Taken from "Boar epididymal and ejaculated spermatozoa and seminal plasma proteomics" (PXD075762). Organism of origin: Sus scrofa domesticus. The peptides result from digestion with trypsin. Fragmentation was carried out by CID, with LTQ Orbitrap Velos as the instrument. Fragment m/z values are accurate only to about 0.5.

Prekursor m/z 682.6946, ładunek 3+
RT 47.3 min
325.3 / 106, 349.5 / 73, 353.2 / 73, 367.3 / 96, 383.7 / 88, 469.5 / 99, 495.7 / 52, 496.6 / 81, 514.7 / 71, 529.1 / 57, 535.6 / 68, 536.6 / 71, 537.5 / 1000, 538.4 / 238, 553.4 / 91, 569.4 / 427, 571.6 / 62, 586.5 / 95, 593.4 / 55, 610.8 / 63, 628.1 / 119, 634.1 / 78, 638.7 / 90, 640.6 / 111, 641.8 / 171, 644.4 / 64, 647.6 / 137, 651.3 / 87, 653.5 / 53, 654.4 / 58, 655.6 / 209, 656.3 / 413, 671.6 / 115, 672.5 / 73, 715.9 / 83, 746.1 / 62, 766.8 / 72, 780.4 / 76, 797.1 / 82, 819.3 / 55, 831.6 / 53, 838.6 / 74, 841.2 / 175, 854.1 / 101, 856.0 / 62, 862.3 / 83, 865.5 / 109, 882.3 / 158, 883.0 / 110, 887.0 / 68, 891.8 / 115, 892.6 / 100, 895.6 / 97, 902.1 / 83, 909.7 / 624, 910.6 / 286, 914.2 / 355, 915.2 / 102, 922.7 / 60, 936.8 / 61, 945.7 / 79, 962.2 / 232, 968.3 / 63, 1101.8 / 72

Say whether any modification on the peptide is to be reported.
Yes, the following: oxidation on M8.

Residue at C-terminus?
R, arginine.

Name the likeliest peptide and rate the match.
#1 RPLWLQDM(ox)YRPLNATR - almost certain

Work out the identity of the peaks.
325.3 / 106 ?, 349.5 / 73 ?, 353.2 / 73 ?, 367.3 / 96 b3+, 383.7 / 88 ?, 469.5 / 99 ?, 495.7 / 52 ?, 496.6 / 81 ?, 514.7 / 71 ?, 529.1 / 57 b8++, 535.6 / 68 ?, 536.6 / 71 ?, 537.5 / 1000 ?, 538.4 / 238 ?, 553.4 / 91 b4+, 569.4 / 427 y9++, 571.6 / 62 ?, 586.5 / 95 ?, 593.4 / 55 ?, 610.8 / 63 ?, 628.1 / 119 ?, 634.1 / 78 ?, 638.7 / 90 ?, 640.6 / 111 ?, 641.8 / 171 ?, 644.4 / 64 ?, 647.6 / 137 ?, 651.3 / 87 ?, 653.5 / 53 ?, 654.4 / 58 y6-NH3+, 655.6 / 209 ?, 656.3 / 413 ?, 671.6 / 115 y6+, 672.5 / 73 ?, 715.9 / 83 ?, 746.1 / 62 ?, 766.8 / 72 ?, 780.4 / 76 ?, 797.1 / 82 ?, 819.3 / 55 ?, 831.6 / 53 ?, 838.6 / 74 ?, 841.2 / 175 ?, 854.1 / 101 ?, 856.0 / 62 ?, 862.3 / 83 ?, 865.5 / 109 ?, 882.3 / 158 ?, 883.0 / 110 ?, 887.0 / 68 ?, 891.8 / 115 ?, 892.6 / 100 ?, 895.6 / 97 ?, 902.1 / 83 ?, 909.7 / 624 b7+, 910.6 / 286 b7+ isotope, 914.2 / 355 ?, 915.2 / 102 ?, 922.7 / 60 ?, 936.8 / 61 ?, 945.7 / 79 y15++, 962.2 / 232 ?, 968.3 / 63 ?, 1101.8 / 72 ?

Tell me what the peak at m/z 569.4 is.
The ion at m/z 569.4 is y9++, corresponding to the last 9 residues (MYRPLNATR), charge 2+.